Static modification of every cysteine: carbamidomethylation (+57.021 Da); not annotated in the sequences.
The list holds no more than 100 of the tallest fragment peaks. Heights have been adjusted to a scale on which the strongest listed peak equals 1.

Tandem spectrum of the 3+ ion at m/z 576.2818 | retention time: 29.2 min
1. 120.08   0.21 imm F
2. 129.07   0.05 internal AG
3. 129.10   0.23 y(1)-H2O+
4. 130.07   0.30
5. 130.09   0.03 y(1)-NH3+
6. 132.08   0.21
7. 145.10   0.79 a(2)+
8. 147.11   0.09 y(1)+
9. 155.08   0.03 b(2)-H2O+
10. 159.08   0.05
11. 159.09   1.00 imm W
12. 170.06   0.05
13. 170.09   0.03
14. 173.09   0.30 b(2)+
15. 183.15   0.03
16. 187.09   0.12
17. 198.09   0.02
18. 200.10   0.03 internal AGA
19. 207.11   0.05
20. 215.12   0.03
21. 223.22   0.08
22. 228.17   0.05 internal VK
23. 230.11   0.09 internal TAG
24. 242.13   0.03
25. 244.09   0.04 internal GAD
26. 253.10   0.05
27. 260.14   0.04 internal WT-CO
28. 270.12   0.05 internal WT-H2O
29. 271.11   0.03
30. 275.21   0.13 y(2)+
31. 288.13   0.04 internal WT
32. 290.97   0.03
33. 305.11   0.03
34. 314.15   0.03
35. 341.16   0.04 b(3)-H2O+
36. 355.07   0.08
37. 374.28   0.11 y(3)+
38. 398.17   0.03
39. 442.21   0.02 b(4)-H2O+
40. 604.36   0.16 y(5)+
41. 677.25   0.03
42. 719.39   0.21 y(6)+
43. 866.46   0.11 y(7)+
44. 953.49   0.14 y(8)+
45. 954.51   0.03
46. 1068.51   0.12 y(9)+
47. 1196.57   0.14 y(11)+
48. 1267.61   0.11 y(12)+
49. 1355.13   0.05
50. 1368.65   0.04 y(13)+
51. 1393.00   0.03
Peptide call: TAWTAGADSFDTEVKK
Certainty: confident, 99%
Modified residues: none; Elemental formula: C76H115N19O27; Protein: Phosphoenolpyruvate carboxykinase (ATP) (SMACR_00695, A0A8S8ZZC0); Position in protein: 542-557; Organism: Sordaria macrospora; Observed mass: 1725.824 Da; Order not shown by the fragments: T1-A2, G6-A7, T12-E13

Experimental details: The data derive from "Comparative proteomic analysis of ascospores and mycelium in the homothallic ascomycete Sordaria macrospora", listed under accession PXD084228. Taxon: Sordaria macrospora. Sample conditions: genotype: wild type; medium: SWG medium. Peptides were produced with trypsin as the protease. Note that the data were acquired on Q Exactive HF with HCD fragmentation.